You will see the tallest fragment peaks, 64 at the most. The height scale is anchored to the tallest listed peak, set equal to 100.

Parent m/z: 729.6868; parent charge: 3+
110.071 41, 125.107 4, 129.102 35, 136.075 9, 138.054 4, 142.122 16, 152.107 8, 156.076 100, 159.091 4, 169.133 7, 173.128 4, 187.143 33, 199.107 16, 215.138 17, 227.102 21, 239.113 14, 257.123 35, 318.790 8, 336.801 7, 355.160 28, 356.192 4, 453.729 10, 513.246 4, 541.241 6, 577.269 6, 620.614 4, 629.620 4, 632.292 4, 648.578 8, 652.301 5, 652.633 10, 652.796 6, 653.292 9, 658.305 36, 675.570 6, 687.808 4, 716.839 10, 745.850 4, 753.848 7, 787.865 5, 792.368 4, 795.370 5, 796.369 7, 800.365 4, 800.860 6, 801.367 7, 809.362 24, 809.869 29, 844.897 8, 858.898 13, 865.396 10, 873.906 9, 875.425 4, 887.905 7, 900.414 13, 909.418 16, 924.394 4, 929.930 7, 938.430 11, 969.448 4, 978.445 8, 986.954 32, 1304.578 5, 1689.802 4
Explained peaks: 156.076 is y1, 257.123 is y2, 356.192 is y3, 924.394 is y8, 1304.578 is y11, 652.796 is y11²⁺, 716.839 is y12²⁺, 873.906 is y14²⁺, 938.430 is y15²⁺, 986.954 is y16²⁺, 658.305 is y16³⁺, 215.138 is b2, 239.113 is y2-H2O, 801.367 is y13-NH3²⁺, 865.396 is y14-NH3²⁺, 978.445 is y16-NH3²⁺, 187.143 is a2, 199.107 is internal TP, 227.102 is internal PE, 355.160 is internal PEQ, 541.241 is internal PEQW, 110.071 is H immonium, 136.075 is Y immonium, 159.091 is W immonium, 653.292 is y11²⁺ isotope
Top hit: LTPEQWKSHRSYSCQVTH
Confidence: near certain
Theoretical neutral mass: 2186.0327 Da | Explained intensity: 59% | Bond coverage: 9 of 17 | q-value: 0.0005 | Order taken from the database: L1-T2, Q5-W6, S8-R10, S11-Q15

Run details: Organism(s): Homo sapiens. Experimental condition: material: tumor tissue; clinical group: clear cell renal cell carcinoma; extract: HLA class II peptides (Tü39 and L243 immunoprecipitation). These peptides were analyzed without prior protease digestion. Instrument and fragmentation method: LTQ Orbitrap, HCD.